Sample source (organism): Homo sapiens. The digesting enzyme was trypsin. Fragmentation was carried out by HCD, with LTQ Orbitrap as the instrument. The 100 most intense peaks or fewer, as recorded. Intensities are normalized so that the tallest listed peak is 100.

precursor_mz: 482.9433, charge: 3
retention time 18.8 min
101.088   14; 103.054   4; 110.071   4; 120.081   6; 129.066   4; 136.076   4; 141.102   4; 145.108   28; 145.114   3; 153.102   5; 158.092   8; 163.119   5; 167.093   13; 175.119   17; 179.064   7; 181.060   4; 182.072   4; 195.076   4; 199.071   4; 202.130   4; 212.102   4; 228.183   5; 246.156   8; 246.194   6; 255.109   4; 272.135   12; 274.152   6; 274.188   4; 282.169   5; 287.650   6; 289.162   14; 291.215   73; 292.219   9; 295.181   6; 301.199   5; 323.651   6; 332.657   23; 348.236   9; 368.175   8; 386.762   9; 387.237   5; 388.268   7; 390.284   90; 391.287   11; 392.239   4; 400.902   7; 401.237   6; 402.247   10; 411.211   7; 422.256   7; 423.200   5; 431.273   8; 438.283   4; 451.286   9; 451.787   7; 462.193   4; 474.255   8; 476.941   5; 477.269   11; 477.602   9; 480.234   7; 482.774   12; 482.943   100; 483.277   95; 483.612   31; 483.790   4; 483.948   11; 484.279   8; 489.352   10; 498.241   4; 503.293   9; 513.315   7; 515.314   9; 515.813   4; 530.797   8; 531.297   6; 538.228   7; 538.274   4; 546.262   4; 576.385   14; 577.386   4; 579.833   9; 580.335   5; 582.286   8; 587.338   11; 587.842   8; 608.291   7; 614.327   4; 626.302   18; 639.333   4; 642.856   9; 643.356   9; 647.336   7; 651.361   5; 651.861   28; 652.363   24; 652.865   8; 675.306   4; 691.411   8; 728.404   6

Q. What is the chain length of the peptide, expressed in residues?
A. The peptide is 9 residues long.

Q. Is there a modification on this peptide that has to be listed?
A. Yes. To report: an iTRAQ 4-plex tag on the N-terminus and an iTRAQ 4-plex tag on K4.

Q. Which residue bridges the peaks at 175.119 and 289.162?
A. gap=114.043; residue=asparagine (N); residue mass=114.043

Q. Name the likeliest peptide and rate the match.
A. (itraq4)-EILK(itraq4)EQENR (near certain)

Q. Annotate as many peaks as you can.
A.
intact tag: 145.108
y_1-NH3: 158.092
y_1: 175.119
a_1: 246.156
y_2-NH3: 272.135
b_1: 274.152
y_2: 289.162
b_4++: 386.762
b_2: 387.237
b_5++: 451.286
b_5++ isotope: 451.787
y_6++: 474.255
prec-H2O+++: 476.941
prec-NH3+++: 477.269
prec-NH3+++ isotope: 477.602
prec+++: 482.943
prec+++ isotope: 483.277
prec+++ 2nd isotope: 483.612
prec+++ 3rd isotope: 483.948
b_6++: 515.314
b_6++ isotope: 515.813
y_7++: 530.797
y_7++ isotope: 531.297
y_4: 546.262
b_7++: 579.833
b_7++ isotope: 580.335
y_8++: 587.338
y_8++ isotope: 587.842
y_5: 675.306

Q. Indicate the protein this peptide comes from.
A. Parkinson disease protein 7 (PARK7, Q99497), residues 90 to 98.

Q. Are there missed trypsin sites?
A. Missed sites: 1, after K4.

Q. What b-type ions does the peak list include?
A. b1, b2, b4, b5, b6 and b7.

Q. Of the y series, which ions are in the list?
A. y1, y2, y4, y5, y6, y7 and y8.